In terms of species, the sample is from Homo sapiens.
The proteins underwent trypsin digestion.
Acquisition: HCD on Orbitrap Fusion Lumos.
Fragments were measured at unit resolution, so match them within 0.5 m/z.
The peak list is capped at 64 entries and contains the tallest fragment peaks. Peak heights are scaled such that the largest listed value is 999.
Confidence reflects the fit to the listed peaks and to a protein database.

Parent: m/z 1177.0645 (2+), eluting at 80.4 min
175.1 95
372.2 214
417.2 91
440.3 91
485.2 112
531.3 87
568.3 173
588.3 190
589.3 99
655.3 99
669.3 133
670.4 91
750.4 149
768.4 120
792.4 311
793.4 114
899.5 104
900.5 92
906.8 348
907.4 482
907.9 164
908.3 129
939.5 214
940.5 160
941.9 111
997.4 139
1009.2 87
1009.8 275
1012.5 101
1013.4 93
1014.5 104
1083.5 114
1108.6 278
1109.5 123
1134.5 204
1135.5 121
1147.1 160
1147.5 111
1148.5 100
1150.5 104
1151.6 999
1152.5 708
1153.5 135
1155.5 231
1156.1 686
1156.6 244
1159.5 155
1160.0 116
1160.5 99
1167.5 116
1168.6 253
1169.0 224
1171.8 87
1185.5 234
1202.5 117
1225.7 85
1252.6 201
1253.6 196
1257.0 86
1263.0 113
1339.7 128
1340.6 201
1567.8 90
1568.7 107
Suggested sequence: IGGDAATTVNNSTPDFGFGGQK(carb)R
Estimated confidence: 0.85
Molecular formula: C99H153N31O36
Theoretical neutral mass: 2352.1095 Da
Intensity explained: 45%
Cleavages seen: 11 of 22
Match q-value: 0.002
Protein match: Far upstream element-binding protein 2 (KHSRP, Q92945)
Residues: 88-110
Taxon: Homo sapiens
Neutral mass: 2352.114 Da
Order not fixed by the main ion series: I1-A6, T7-V9, P14-D15, G17-F18, G20-K22
Interpreted peaks: 175.1 -> y1 | 531.3 -> y4 | 588.3 -> y5 | 792.4 -> y7 | 939.5 -> y8 | 1151.6 -> y10 | 1252.6 -> y11 | 1339.7 -> y12 | 1567.8 -> y14 | 485.2 -> b6 | 900.5 -> b10 | 1014.5 -> b11 | 1202.5 -> b13 | 1134.5 -> y10-NH3 | 568.3 -> b7-H2O | 669.3 -> b8-H2O | 768.4 -> b9-H2O | 997.4 -> b11-NH3 | 1083.5 -> b12-H2O | 1185.5 -> b13-NH3 | 793.4 -> y7 isotope | 940.5 -> y8 isotope | 1135.5 -> y10-NH3 isotope | 1152.5 -> y10 isotope | 1253.6 -> y11 isotope | 1568.7 -> y14 isotope